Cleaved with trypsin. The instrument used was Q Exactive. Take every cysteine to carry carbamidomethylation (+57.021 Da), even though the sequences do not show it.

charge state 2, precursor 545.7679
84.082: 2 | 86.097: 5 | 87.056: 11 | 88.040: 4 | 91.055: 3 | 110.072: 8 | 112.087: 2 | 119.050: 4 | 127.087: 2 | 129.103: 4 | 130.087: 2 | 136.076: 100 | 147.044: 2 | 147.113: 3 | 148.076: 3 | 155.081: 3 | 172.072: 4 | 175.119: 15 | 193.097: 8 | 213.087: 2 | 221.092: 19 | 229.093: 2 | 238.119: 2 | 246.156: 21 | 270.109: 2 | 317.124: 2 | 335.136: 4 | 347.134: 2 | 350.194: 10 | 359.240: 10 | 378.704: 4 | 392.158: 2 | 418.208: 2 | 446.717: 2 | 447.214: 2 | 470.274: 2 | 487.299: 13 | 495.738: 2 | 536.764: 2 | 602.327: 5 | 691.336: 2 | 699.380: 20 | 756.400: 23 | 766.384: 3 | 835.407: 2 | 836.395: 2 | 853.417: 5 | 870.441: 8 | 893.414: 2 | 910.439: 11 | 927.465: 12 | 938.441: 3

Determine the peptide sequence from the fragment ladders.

The 2+ precursor ion, m/z 545.7679, has neutral mass 1089.521 Da.

y series, C-terminal end first, starting from the mass of water plus a proton (19.018):
y1 175.119: +156.101 = R
y2 246.156: +71.037 = A
y3 359.240: +113.084 = L/I
y4 487.299: +128.059 = Q
y5 602.327: +115.028 = D
y6 699.380: +97.053 = P
y7 756.400: +57.020 = G
y8 870.441: +114.041 = N
y9 927.465: +57.024 = G
MH+ - last y ion: 163.06 = Y

b series, reading in from the N-terminus, initial value a proton (1.007):
b2 221.092: +220.085 = a gap, perhaps G + Y
b3 335.136: +114.044 = N
b4 392.158: +57.022 = G

Peptide: YGNGPDQIAR | calculated mass: 1089.520 Da. The mass differences alone cannot distinguish L from I.

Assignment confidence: 99%
Fragment assignments:
* 86.097 = Imm-L/I
* 87.056 = Imm-N
* 88.040 = Imm-D
* 112.087 = Imm-R-NH3
* 127.087 = int(GP-CO)
* 136.076 = Imm-Y
* 155.081 = int(GP)
* 172.072 = int(GN)
* 175.119 = y1+
* 193.097 = a2+
* 213.087 = int(PD)
* 221.092 = b2+
* 229.093 = int(GNG)
* 246.156 = y2+
* 270.109 = int(GPD)
* 317.124 = b3-H2O+
* 335.136 = b3+
* 350.194 = y6++
* 359.240 = y3+
* 378.704 = y7++
* 392.158 = b4+
* 470.274 = y4-NH3+
* 487.299 = y4+
* 536.764 = prec-H2O++
* 602.327 = y5+
* 699.380 = y6+
* 756.400 = y7+
* 853.417 = y8-NH3+
* 870.441 = y8+
* 910.439 = y9-NH3+
* 927.465 = y9+